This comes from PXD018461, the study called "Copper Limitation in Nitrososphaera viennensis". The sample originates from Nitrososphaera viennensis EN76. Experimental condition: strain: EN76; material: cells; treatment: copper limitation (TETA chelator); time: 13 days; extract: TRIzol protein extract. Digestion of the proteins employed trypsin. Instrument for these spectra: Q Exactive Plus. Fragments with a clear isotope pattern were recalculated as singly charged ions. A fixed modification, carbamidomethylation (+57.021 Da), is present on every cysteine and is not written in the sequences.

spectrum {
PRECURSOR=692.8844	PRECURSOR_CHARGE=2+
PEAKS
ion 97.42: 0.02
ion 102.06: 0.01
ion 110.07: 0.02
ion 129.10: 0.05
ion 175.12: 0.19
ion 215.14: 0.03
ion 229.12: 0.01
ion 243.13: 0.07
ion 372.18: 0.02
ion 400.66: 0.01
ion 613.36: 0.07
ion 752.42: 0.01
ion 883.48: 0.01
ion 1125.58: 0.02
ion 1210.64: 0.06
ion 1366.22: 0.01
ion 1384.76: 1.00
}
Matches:
- LEELMRPIVER	probable
Precursor mass error: -0.1 ppm
Explained intensity: 91%
Backbone bonds with an ion: 4 of 10
Taxon: Nitrososphaera viennensis
Peak identities: E immonium = 102.06; y1 = 175.12; a2 = 215.14; b2 = 243.13; b3 = 372.18; y5 = 613.36; y7-NH3 = 883.48; b10 = 1210.64; p = 1384.76